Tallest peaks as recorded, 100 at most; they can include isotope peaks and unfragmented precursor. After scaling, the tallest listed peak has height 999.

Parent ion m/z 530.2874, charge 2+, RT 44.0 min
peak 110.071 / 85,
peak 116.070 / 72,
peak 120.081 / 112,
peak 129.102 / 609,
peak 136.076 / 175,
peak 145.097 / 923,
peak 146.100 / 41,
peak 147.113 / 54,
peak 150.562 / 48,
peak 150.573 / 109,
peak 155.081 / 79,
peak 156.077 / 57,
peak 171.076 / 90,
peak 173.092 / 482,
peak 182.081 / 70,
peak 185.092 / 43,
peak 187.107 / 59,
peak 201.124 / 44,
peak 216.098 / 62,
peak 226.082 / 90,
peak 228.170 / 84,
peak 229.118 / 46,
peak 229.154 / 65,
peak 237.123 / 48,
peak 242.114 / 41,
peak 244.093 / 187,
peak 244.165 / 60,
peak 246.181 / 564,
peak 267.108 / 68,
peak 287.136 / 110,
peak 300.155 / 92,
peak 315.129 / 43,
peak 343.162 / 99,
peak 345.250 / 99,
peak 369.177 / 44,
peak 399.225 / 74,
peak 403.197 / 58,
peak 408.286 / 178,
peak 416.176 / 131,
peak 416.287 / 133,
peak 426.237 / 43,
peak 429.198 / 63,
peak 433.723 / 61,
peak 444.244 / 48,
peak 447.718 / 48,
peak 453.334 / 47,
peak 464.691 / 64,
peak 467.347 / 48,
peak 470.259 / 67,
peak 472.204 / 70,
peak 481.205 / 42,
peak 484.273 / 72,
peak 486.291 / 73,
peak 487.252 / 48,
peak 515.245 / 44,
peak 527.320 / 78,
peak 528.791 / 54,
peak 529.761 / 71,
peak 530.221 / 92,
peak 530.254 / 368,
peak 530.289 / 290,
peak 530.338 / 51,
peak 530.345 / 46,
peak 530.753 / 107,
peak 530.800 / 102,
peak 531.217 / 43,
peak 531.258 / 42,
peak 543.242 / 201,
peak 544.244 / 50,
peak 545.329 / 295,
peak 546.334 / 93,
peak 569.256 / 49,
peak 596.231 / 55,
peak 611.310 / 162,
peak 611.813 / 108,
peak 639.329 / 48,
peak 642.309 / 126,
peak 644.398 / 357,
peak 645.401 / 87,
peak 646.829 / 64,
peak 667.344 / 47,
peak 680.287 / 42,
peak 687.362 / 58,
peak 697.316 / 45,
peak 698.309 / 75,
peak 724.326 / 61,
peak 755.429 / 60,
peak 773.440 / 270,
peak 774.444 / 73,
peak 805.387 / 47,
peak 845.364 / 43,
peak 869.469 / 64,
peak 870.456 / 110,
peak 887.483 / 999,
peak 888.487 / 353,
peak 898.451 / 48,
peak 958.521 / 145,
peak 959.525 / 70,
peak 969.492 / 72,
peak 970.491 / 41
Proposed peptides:
1) TANEVEAVKV (very high, 99%)
PTMs: none | Monoisotopic mass: 1058.5608 Da | Mass error: -0.5 ppm | Cleavages seen: 8 of 9 | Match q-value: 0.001 | Residues whose order the peaks leave open: K9-V10
What each peak is: 145.097 is a2, 146.100 is a2 iso1, 155.081 is b2-H2O, 173.092 is b2, 201.124 is EV-CO internal, 216.098 is NE-CO internal, 226.082 is NE-H2O internal, 228.170 is y2-H2O, 229.118 is EV internal, 229.154 is y2-NH3, 244.093 is NE internal, 246.181 is y2, 287.136 is b3, 300.155 is VEA internal, 315.129 is ANE internal, 343.162 is NEV internal, 345.250 is y3, 399.225 is VEAV internal, 416.176 is b4, 416.287 is y4, 429.198 is EVEA internal, 444.244 is y8++, 472.204 is NEVE internal, 487.252 is a5, 515.245 is b5, 527.320 is y5-H2O, 530.289 is parent++, 545.329 is y5, 546.334 is y5 iso1, 644.398 is y6, 645.401 is y6 iso1, 697.316 is b7-H2O, 755.429 is y7-H2O, 773.440 is y7, 774.444 is y7 iso1, 869.469 is y8-H2O, 870.456 is y8-NH3, 887.483 is y8, 888.487 is y8 iso1, 958.521 is y9, 959.525 is y9 iso1

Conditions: Material from Homo sapiens was analysed. Sample details: extract: HLA-I bound peptides (immunoprecipitation). These are peptides measured without any protease digest. MS2 spectra: HCD, acquired on Orbitrap Fusion Lumos.